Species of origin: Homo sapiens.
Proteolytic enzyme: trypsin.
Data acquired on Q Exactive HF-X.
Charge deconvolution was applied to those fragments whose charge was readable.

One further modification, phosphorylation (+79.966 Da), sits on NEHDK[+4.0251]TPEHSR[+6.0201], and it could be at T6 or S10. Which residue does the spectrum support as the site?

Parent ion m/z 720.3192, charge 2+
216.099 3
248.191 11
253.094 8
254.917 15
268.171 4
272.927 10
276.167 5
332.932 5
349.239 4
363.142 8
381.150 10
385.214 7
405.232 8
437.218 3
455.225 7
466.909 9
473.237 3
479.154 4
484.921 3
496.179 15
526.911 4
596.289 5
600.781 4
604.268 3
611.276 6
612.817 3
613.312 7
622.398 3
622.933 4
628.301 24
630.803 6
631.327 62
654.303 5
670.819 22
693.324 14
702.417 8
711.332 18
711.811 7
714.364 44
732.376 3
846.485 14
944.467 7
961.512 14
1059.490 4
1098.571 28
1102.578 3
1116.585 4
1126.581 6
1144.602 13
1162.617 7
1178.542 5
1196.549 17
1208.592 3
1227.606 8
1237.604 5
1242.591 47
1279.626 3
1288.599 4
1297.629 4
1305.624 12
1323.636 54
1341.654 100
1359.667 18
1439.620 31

y2 at 268.171, y3 at 405.232 and y5 at 631.327 will fit T6 but will not fit S10. The peptide is NEHDK[+4.0251]T[+79.9663]PEHSR[+6.0201]; the site is T6.

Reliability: 99%
Peak labels:
y2: 268.171
y3: 405.232
y5: 631.327
y7: 944.467
y8: 1059.490
y9: 1196.549
b3: 381.150
b4: 496.179
b5: 628.301
y5-H2O: 613.312
y6-H3PO4: 714.364
y7-H3PO4: 846.485
y8-H3PO4: 961.512
y9-H3PO4: 1098.571
y9-H2O: 1178.542
y10-H3PO4: 1227.606
b3-H2O: 363.142
b4-NH3: 479.154
b5-NH3: 611.276
b6-H3PO4: 711.332
a2: 216.099
prec-NH3(2+): 711.811
int HDK[+4.0251]: 385.214